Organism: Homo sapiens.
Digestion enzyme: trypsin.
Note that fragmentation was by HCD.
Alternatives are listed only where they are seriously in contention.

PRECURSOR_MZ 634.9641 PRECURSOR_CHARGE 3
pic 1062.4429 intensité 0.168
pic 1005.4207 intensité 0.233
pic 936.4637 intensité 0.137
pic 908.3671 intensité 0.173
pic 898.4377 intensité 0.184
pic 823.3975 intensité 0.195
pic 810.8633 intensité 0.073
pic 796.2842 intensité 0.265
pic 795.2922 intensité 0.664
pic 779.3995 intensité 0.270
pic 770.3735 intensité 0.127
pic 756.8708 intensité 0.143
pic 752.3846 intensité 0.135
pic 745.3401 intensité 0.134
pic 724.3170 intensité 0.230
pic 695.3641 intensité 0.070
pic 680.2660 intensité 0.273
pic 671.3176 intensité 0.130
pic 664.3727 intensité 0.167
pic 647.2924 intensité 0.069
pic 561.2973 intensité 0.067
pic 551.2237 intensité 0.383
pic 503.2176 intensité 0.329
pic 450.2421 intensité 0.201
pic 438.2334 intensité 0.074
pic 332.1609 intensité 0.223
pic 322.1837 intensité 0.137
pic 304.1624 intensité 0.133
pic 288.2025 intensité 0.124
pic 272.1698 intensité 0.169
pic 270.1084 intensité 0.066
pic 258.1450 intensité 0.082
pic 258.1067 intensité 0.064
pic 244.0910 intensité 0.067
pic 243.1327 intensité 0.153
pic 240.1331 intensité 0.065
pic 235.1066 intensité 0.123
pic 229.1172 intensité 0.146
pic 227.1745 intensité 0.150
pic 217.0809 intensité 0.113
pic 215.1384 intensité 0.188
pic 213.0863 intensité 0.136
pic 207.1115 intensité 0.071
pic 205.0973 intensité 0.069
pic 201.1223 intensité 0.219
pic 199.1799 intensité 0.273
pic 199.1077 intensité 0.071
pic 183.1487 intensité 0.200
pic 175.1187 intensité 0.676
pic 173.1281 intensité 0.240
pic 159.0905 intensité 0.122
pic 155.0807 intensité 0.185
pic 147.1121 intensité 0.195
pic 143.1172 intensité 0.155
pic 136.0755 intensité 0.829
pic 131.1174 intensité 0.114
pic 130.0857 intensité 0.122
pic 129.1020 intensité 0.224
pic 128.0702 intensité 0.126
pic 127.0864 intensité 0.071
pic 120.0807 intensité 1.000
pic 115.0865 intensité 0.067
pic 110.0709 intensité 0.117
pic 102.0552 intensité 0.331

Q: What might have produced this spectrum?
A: LLEGEEVAGPLDESC[Carbamidomethyl]ER
Posterior probability: 0.99

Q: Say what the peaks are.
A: 175.1187 (y1); 304.1624 (y2); 551.2237 (y4); 680.2660 (y5); 795.2922 (y6); 908.3671 (y7); 1005.4207 (y8); 503.2176 (y8^2); 1062.4429 (y9); 227.1745 (b2); 671.3176 (b6); 898.4377 (b9); 752.3846 (b7-18); 199.1799 (a2); 102.0552 (imm E)

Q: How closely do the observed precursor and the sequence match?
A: Computed m/z 634.9632, giving +1.5 ppm error.